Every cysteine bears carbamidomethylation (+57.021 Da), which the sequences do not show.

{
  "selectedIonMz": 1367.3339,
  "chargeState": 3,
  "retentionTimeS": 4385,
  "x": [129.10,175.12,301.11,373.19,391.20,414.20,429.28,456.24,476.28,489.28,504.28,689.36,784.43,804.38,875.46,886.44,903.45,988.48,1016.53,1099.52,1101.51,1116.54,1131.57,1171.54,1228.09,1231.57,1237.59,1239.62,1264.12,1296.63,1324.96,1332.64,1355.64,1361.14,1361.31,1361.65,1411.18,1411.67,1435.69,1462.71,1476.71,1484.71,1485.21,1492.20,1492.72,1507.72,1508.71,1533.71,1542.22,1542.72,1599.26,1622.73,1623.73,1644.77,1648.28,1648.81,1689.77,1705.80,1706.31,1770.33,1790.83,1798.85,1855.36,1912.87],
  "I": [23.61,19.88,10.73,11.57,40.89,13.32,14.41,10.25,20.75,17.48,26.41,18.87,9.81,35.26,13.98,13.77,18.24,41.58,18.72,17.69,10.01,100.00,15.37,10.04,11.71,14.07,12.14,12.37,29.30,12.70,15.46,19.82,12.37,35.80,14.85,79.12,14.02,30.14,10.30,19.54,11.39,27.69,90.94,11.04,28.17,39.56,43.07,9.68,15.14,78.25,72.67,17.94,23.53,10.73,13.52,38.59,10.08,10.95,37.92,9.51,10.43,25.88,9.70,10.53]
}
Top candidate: KFDLGQDVIDFTGHALALYRTDDYLDQPCLETVNR selected as M+1
Conf.: probable, 85%
Monoisotopic mass: 4097.9793 Da; From protein: Rab GDP dissociation inhibitor alpha (GDI1, P31150); Species: Homo sapiens; Precursor neutral mass: 4098.980 Da (M+1 peak)
Identified fragments: 175.12 y1+, 489.28 y4+, 988.48 y8+, 1116.54 y9+, 1231.57 y10+, 1507.72 y12+, 1622.73 y13+, 1171.54 y19++, 1228.09 y20++, 1411.18 y24++, 1484.71 y25++, 1542.22 y26++, 1648.28 y28++, 1705.80 y29++, 391.20 b3+, 504.28 b4+, 689.36 b6+, 804.38 b7+, 903.45 b8+, 1016.53 b9+, 1131.57 b10+, 1296.63 b23++, 1099.52 y9-NH3+, 1533.71 y26-NH3++, 373.19 b3-H2O+, 1361.65 b12-H2O+, 476.28 a4+, 875.46 a8+, 1361.31 parent-NH3+++, 301.11 internal-GQD, 414.20 internal-DLGQ, 456.24 internal-QDVI, 1411.67 y24++ isotope, 1485.21 y25++ isotope, 1508.71 y12+ isotope, 1542.72 y26++ isotope, 1623.73 y13+ isotope, 1706.31 y29++ isotope

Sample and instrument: Sampled organism(s): Homo sapiens. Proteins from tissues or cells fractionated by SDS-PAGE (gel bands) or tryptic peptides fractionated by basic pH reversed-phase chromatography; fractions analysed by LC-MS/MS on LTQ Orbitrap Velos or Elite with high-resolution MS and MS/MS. The sample: clinical group: histologically normal; time: fetal; material: testis; extract: basic reversed-phase peptide fractionation; method: basic reversed-phase fractionation, LTQ Orbitrap Elite; fraction: 17. The digest was prepared with trypsin. Fragment ions were generated by HCD.